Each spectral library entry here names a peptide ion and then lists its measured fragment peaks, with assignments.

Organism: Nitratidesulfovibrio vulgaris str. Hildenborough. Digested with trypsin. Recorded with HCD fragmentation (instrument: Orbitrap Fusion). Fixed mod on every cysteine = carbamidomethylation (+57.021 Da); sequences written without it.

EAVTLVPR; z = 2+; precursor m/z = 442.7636
102.06; 246 a_1 / 104.82; 275 /
116.40; 234 / 116.41; 247 /
116.41; 317 / 122.86; 254 /
122.88; 274 / 123.03; 245 /
123.03; 232 / 136.08; 443 /
137.93; 325 / 140.08; 299 /
146.43; 254 / 146.45; 236 /
155.08; 1434 / 155.49; 294 /
157.13; 947 / 158.09; 276 y_1-NH3 /
165.92; 250 / 173.09; 2241 a_2 /
173.13; 556 int. VT-CO / 173.48; 1683 /
173.48; 627 / 175.12; 3025 y_1 /
183.08; 1879 b_2-H2O / 183.11; 338 int. VT-H2O /
185.13; 447 / 187.14; 1178 int. TL-CO /
189.41; 231 / 189.51; 265 /
189.52; 296 / 201.09; 2285 b_2 /
201.12; 928 int. VT / 203.12; 271 /
203.30; 334 / 215.14; 886 int. TL /
231.24; 238 / 235.55; 235 /
242.15; 272 / 254.15; 448 /
255.15; 2443 y_2-NH3 / 272.17; 3228 y_2 /
276.74; 297 / 282.15; 443 b_3-H2O /
296.20; 303 / 301.27; 326 /
361.18; 476 / 365.18; 1465 /
371.24; 3694 y_3 / 377.31; 249 /
383.19; 951 b_4-H2O / 450.27; 263 /
460.25; 1222 / 484.33; 4441 y_4 /
491.57; 255 / 541.35; 399 /
571.29; 454 / 585.37; 10000 y_5 /
588.31; 1118 / 684.44; 2625 y_6 /
694.53; 316 / 701.40; 1578 /
755.48; 295 y_7 / 772.44; 514
Estimated probability: 0.99